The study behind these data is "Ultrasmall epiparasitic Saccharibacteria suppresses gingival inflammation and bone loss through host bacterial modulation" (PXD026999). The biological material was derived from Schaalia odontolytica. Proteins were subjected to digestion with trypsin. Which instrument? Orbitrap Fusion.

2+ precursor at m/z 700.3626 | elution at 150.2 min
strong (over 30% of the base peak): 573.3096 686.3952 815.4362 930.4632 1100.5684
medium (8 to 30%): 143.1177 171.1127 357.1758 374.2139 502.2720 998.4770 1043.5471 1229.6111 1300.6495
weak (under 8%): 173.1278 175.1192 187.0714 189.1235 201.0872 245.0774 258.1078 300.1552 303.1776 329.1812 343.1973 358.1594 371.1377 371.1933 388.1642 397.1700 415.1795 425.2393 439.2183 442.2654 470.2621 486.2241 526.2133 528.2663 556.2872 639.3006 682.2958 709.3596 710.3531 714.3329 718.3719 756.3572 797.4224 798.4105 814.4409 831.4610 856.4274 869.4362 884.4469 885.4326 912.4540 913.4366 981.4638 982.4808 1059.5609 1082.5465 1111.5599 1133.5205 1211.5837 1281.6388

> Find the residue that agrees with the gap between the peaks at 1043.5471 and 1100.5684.
Gap 57.0213: glycine (G), residue mass 57.0215.

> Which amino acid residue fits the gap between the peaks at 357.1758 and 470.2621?
A gap of 113.0863 fits leucine or isoleucine (L/I), residue mass 113.0841.

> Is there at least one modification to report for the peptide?
No.

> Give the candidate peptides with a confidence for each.
VAEGLDELAQAGAR
Probability: 99%
Runners-up: none close

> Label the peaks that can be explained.
143.1177 -> a2, 171.1127 -> b2, 175.1192 -> y1, 187.0714 -> internal-EG, 201.0872 -> internal-AE, 245.0774 -> internal-DE, 258.1078 -> internal-AEG, 300.1552 -> b3, 303.1776 -> y3, 329.1812 -> a4, 357.1758 -> b4, 358.1594 -> internal-LDE, 371.1933 -> internal-AEGL, 374.2139 -> y4, 415.1795 -> internal-EGLD, 442.2654 -> a5, 470.2621 -> b5, 502.2720 -> y5, 556.2872 -> y6-NH3, 573.3096 -> y6, 686.3952 -> y7, 714.3329 -> b7, 797.4224 -> y8-H2O, 798.4105 -> y8-NH3, 815.4362 -> y8, 912.4540 -> y9-H2O, 913.4366 -> y9-NH3, 930.4632 -> y9, 1043.5471 -> y10, 1100.5684 -> y11, 1229.6111 -> y12, 1300.6495 -> y13

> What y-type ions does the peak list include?
y1, y3, y4, y5, y6, y7, y8, y9, y10, y11, y12 and y13.

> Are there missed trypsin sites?
Zero missed sites.